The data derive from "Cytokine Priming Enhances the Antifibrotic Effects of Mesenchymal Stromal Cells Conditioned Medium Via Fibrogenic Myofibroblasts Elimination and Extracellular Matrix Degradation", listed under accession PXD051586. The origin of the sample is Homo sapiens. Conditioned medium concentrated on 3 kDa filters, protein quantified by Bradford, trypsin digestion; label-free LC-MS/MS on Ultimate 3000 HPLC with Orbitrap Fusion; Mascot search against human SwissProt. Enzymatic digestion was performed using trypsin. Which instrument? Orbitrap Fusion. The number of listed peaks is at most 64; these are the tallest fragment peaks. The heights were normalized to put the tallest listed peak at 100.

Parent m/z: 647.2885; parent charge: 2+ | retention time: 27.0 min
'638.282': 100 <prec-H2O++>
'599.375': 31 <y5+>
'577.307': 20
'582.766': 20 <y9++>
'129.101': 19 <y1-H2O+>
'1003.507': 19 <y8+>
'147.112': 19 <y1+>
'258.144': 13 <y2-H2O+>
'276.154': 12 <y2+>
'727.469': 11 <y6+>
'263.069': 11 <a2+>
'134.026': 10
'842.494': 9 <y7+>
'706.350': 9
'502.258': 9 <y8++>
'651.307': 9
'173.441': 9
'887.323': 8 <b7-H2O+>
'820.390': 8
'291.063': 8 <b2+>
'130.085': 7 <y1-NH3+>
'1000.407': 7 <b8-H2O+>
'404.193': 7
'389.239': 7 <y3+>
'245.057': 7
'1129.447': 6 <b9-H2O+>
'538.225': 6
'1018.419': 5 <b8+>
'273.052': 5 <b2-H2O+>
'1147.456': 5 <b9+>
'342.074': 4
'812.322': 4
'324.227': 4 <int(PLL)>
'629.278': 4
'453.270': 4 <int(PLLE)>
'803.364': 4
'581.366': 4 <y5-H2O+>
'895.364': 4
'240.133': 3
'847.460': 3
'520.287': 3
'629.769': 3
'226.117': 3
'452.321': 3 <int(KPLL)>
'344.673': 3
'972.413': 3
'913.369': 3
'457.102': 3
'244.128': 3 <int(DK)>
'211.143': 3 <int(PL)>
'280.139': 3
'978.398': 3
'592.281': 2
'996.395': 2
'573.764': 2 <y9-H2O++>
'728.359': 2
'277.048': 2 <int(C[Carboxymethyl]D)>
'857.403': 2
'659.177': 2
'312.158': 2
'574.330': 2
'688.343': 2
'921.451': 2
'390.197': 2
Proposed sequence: EC[Carboxymethyl]C[Carboxymethyl]DKPLLEK (0.99)
Modifications: carboxymethylation on C2 and carboxymethylation on C3
Elemental formula: C53H88N12O21S2
Precursor mass error: -0.3 ppm
Explained intensity: 69%
Bonds covered: 8 of 9
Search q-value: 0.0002
Organism: Bos taurus
Measured neutral mass: 1292.562 Da
Stretches of unproven order: P6-L7